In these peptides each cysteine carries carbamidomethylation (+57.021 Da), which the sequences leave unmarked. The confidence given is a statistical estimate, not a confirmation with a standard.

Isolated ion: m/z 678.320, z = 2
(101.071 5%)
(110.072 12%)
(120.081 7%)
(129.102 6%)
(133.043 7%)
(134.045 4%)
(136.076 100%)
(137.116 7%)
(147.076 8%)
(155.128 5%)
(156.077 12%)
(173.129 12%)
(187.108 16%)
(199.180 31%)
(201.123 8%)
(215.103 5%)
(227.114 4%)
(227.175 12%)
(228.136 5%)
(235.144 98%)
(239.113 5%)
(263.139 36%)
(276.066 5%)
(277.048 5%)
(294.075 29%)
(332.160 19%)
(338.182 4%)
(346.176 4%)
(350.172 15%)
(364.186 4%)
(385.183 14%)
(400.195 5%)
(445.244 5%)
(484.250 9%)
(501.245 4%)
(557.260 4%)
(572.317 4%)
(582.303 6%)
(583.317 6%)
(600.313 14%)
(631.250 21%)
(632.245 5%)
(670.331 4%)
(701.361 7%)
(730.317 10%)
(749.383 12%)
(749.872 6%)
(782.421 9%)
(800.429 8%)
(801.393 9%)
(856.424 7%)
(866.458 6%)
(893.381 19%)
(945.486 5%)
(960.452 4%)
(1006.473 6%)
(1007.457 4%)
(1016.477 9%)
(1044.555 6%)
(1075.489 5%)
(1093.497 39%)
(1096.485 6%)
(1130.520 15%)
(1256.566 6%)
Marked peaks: 134.05 (y1 +D), 294.08 (y2 +C), 631.25 (y5 +HTV), 730.32 (y6 +V), 893.38 (y7 +Y), 1006.47 (y8 +I), 1093.50 (y9 +S), 1256.57 (y10 +Y), 263.14 (b2 +VY), 350.17 (b3 +S), 276.07 (y2-H2O), 1075.49 (y9-H2O), 332.16 (b3-H2O), 445.24 (b4-H2O), 945.49 (b8-H2O), 1044.56 (b9-H2O), 235.14 (a2), 173.13 (internal-SI-CO), 201.12 (internal-SI), 239.11 (internal-HT), 338.18 (internal-VHT), 346.18 (internal-YSI-H2O), 364.19 (internal-YSI), 400.20 (internal-YVH), 501.25 (internal-YVHT), 110.07 (H immonium), 133.04 (C(cam) immonium), 136.08 (Y immonium)
Shortlist:
1. VYSIYVHTVCD [very high]
Protein match: Caveolin-1 (CAV1, Q03135)
Observed mass: 1354.625 Da

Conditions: Origin (species): Homo sapiens. Sample conditions: material: breast tumour tissue (FFPE) spiked with super-SILAC mix. Which fragmentation method? HCD.